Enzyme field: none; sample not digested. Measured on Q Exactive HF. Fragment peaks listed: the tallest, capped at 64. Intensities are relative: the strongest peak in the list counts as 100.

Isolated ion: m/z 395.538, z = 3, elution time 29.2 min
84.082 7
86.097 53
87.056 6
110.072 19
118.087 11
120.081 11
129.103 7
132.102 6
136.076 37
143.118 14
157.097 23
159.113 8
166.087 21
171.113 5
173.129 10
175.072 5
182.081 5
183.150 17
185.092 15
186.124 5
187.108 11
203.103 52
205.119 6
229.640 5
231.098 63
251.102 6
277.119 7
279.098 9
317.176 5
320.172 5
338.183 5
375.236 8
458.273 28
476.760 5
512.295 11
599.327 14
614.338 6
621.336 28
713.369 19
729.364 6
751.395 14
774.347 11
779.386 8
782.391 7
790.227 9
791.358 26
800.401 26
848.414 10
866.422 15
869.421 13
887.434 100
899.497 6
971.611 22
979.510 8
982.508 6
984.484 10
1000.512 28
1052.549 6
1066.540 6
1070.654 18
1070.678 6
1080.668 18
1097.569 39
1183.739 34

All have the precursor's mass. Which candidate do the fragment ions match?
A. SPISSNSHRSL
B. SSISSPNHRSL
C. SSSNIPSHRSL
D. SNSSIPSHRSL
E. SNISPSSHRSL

Option A. Matched b and y ion counts: 10 for A, 5 for B, 6 for C, 5 for D and 5 for E.

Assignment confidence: confident, 99%
Fragment annotation: 132.102 y1 | 375.236 y3 | 512.295 y4 | 599.327 y5 | 713.369 y6 | 800.401 y7 | 887.434 y8 | 1000.512 y9 | 1097.569 y10 | 185.092 b2 | 782.391 y7-H2O | 869.421 y8-H2O | 982.508 y9-H2O | 157.097 a2 | 86.097 immonium L/I | 87.056 immonium N | 110.072 immonium H